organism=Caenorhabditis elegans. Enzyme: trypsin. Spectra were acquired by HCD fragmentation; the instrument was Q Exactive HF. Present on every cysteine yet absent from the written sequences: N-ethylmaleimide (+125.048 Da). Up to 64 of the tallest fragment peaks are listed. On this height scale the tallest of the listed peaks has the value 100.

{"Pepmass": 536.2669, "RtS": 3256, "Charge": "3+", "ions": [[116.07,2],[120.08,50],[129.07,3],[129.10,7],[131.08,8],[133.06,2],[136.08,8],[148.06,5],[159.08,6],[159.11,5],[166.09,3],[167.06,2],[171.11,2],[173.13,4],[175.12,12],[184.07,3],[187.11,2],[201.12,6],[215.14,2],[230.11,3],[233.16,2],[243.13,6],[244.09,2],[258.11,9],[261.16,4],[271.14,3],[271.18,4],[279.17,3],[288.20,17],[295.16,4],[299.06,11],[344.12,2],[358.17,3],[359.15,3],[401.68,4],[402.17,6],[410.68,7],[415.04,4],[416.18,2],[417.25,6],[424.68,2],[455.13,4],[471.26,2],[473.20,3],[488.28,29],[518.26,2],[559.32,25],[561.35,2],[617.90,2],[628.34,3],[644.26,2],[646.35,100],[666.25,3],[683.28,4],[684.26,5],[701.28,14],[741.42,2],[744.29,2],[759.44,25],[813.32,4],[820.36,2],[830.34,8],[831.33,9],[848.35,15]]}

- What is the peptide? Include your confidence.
  DK[+114.0429]DGNGFISAAELR
Confidence in the match: 99%

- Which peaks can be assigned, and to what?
  m/z 175.12: y1 +R
m/z 288.20: y2 +L
m/z 417.25: y3 +E
m/z 488.28: y4 +A
m/z 559.32: y5 +A
m/z 646.35: y6 +S
m/z 759.44: y7 +I
m/z 358.17: b2 +DK[+114.0429]
m/z 473.20: b3 +D
m/z 644.26: b5 +GN
m/z 701.28: b6 +G
m/z 848.35: b7 +F
m/z 424.68: b7^2+
m/z 271.18: y2-17
m/z 471.26: y4-17
m/z 628.34: y6-18
m/z 741.42: y7-18
m/z 683.28: b6-18
m/z 684.26: b6-17
m/z 830.34: b7-18
m/z 831.33: b7-17
m/z 820.36: a7
m/z 131.08: int SA-28
m/z 159.08: int SA
m/z 173.13: int IS-28
m/z 201.12: int IS
m/z 215.14: int EL-28
m/z 230.11: int SAA
m/z 243.13: int EL
m/z 344.12: int DGNG
m/z 359.15: int SAAE
m/z 120.08: immonium F